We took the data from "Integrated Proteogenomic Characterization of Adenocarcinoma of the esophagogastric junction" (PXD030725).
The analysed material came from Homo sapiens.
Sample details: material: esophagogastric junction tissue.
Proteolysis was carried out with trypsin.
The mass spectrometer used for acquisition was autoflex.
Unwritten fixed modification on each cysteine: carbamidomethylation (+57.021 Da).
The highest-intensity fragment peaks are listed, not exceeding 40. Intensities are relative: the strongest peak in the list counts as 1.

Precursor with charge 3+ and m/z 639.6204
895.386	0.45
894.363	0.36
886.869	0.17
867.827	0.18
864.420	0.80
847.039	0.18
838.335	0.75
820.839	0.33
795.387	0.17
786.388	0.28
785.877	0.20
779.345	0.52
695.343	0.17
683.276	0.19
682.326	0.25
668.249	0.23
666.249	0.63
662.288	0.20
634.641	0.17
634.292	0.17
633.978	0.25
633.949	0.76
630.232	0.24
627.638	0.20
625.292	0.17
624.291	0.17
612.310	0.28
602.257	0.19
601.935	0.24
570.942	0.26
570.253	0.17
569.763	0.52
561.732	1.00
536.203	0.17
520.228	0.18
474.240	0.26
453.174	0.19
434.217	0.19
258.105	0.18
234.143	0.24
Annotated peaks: y2 234.143, y6 666.249, y7 779.345, y8 894.363, y10(2+) 561.732, y15(2+) 838.335, b7 795.387, b10(2+) 569.763, y12-17(2+) 668.249, prec-17(3+) 633.949
Proposed sequence: LKEGHETPMDIDSDDSK
Confidence: 0.90
Not ruled out: n/a
Matched intensity: 42%
Cleavages seen: 6 of 16
Protein match: E3 ubiquitin-protein ligase DTX3L (DTX3L, Q8TDB6)
Protein's organism: Homo sapiens
Stretches of unproven order: L1-K2, E3-T7, P8-M9, D12-D15, S16-K17